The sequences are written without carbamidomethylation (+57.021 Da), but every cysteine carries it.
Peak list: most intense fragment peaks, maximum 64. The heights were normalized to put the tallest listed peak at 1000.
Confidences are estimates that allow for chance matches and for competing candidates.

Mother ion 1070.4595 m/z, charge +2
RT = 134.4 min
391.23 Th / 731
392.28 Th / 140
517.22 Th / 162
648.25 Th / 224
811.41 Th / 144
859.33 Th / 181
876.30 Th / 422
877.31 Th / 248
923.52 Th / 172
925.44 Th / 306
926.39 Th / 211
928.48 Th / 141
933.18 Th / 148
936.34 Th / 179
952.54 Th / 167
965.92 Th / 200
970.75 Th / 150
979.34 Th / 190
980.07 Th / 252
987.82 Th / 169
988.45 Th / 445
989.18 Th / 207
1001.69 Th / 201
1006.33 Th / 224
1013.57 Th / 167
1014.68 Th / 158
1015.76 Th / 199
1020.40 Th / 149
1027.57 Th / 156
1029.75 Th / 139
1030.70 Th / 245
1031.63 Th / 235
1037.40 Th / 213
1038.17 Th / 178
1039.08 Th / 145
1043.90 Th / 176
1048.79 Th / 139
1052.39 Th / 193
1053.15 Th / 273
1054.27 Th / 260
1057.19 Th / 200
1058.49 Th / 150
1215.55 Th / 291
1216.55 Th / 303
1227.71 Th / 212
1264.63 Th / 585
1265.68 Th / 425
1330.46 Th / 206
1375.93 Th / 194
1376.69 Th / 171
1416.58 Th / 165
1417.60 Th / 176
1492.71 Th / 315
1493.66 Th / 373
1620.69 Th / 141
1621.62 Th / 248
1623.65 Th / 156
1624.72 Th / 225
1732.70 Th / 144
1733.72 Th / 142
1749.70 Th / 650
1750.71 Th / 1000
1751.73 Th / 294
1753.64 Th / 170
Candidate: NCIEMGGNPLENSGFEPGAF [90%]
Mods: only the fixed ones
Molecular formula: C91H134N24O32S2
Calculated monoisotopic mass: 2138.9037 Da
Error: +0.3 ppm
Matched intensity: 38%
Cleavages seen: 8 of 19
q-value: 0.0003
Protein match: Biglycan (BGN, P21810)
Protein's organism: Homo sapiens
Neutral mass: 2138.904 Da
Identified fragments: 391.23 -> y_4, 811.41 -> y_8, 925.44 -> y_9, 1264.63 -> y_12, 1492.71 -> y_15, 1623.65 -> y_16, 517.22 -> b_4, 648.25 -> b_5, 876.30 -> b_8, 1215.55 -> b_11, 1416.58 -> b_13, 1620.69 -> b_15, 1749.70 -> b_16, 859.33 -> b_8-NH3, 1732.70 -> b_16-NH3, 1058.49 -> a_10, 392.28 -> y_4 isotope, 877.31 -> b_8 isotope, 926.39 -> y_9 isotope, 1265.68 -> y_12 isotope, 1733.72 -> b_16-NH3 isotope

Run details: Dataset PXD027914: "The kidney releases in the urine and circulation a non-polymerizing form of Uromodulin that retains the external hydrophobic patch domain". Taxon: Homo sapiens. The sample: method: Orbitrap Fusion Lumos, chymotrypsin digest, CID. Digest: chymotrypsin. For these spectra the fragmentation method was CID. Fragment masses are of low resolution, good to about 0.5 m/z.